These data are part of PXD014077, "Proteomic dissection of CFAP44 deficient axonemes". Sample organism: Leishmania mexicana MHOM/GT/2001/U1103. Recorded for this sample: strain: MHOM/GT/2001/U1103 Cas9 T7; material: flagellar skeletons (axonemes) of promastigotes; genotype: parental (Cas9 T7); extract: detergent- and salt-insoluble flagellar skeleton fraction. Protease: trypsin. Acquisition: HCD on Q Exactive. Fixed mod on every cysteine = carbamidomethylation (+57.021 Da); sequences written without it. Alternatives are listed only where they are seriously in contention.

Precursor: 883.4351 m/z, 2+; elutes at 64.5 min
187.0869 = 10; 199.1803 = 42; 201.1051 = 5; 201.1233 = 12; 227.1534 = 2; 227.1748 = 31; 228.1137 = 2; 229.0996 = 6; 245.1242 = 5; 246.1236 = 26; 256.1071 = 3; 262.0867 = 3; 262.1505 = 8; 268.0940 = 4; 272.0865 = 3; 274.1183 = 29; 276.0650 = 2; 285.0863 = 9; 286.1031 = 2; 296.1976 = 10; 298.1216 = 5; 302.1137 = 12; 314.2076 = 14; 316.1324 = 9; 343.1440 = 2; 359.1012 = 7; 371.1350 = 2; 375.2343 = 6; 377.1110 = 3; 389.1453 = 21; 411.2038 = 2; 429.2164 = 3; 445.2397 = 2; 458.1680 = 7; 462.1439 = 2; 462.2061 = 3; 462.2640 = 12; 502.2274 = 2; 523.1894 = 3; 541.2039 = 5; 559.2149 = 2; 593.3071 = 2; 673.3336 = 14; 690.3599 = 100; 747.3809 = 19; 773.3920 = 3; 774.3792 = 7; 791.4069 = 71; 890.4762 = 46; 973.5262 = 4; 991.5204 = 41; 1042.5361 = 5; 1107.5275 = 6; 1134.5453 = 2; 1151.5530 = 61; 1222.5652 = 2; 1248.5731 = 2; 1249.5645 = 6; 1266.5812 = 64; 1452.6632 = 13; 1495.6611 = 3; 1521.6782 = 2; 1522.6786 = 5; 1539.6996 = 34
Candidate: ILSWDCTVTPMSLSR
Est. probability: 0.99
Modified residues: only the fixed ones
Elemental formula: C76H124N20O24S2
Error: +1.0 ppm
Intensity explained: 88%
Cleavages seen: 12 of 14
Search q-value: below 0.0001
From protein: Flagellar attachment zone protein 1 conserved domain-containing protein (LMXM_26_1960, E9AYH6)
Location: 215-229
Measured neutral mass: 1764.856 Da
Fragment annotation: 199.1803 (a2), 201.1051 (int. PM-28), 201.1233 (int. LS), 227.1748 (b2), 229.0996 (int. PM), 245.1242 (y2-17), 246.1236 (int. SW-28), 256.1071 (int. SW-18), 262.0867 (int. CT), 262.1505 (y2), 274.1183 (int. SW), 276.0650 (int. DC), 296.1976 (b3-18), 298.1216 (int. PMS-18), 302.1137 (int. WD), 314.2076 (b3), 316.1324 (int. PMS), 359.1012 (int. DCT-18), 371.1350 (int. SWD-18), 375.2343 (y3), 377.1110 (int. DCT), 389.1453 (int. SWD), 429.2164 (int. VTPM), 445.2397 (y4-17), 462.1439 (int. WDC), 462.2640 (y4), 502.2274 (int. LSWD), 593.3071 (y5), 673.3336 (y6-17), 690.3599 (y6), 773.3920 (y7-18), 774.3792 (y7-17), 791.4069 (y7), 890.4762 (y8), 991.5204 (y9), 1151.5530 (y10), 1248.5731 (y11-18), 1249.5645 (y11-17), 1266.5812 (y11), 1452.6632 (y12), 1521.6782 (y13-18), 1539.6996 (y13)